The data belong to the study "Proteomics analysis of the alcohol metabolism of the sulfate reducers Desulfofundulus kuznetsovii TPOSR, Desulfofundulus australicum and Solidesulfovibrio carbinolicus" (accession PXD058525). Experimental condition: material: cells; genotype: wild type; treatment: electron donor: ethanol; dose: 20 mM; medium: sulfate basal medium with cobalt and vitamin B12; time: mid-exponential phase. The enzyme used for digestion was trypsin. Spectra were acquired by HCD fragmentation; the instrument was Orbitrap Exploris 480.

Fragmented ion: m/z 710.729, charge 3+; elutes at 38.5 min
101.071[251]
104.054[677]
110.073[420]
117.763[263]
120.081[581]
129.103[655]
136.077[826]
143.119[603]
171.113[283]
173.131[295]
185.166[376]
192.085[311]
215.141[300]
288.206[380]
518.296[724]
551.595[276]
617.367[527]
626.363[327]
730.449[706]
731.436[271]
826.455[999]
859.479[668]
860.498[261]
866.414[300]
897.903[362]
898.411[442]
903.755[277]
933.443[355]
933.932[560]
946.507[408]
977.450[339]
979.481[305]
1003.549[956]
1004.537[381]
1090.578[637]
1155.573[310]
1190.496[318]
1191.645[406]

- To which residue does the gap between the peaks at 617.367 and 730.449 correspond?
  That is a gap of 113.082, so it matches leucine or isoleucine (L/I) (residue mass 113.084).

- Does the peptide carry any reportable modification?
  Nope.

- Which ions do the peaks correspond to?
  104.054 -> imm. M, 143.119 -> internal AV-CO, 171.113 -> internal AV, 215.141 -> internal LT, 288.206 -> y2, 518.296 -> y4, 617.367 -> y5, 730.449 -> y6, 826.455 -> b8, 859.479 -> y7, 1003.549 -> y9, 1090.578 -> y10, 1191.645 -> y11

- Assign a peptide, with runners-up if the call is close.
  MPAKIDAVLTSGSELVTELR
Match probability: 0.99

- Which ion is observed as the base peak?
  Peak at m/z 826.455, assigned b8: the first 8 residues (MPAKIDAV), charge 1+.